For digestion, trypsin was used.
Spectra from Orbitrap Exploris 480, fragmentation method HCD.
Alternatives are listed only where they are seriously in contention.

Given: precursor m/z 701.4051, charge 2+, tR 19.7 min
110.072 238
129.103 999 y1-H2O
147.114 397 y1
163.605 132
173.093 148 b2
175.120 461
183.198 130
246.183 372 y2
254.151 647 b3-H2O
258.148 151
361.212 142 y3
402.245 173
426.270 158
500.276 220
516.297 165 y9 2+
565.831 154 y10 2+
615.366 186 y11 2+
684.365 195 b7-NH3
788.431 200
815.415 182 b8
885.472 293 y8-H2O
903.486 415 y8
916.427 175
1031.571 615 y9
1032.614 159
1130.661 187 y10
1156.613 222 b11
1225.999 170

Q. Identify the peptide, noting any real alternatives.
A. ATVVKDSNLIDVK
Assignment confidence: very strong

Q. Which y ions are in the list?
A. y1, y2, y3, y8, y9, y10 and y11.

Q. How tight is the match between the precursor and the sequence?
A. The computed m/z is 701.4010; the error is therefore +5.8 ppm.

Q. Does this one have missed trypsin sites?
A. Total missed: 1 (after K5).

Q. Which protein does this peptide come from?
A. Uncharacterized protein involved in exopolysaccharide biosynthesis (SAMN02745219_03211, A0A1M6LQ02, Desulfofundulus thermosubterraneus), residues 138 to 150.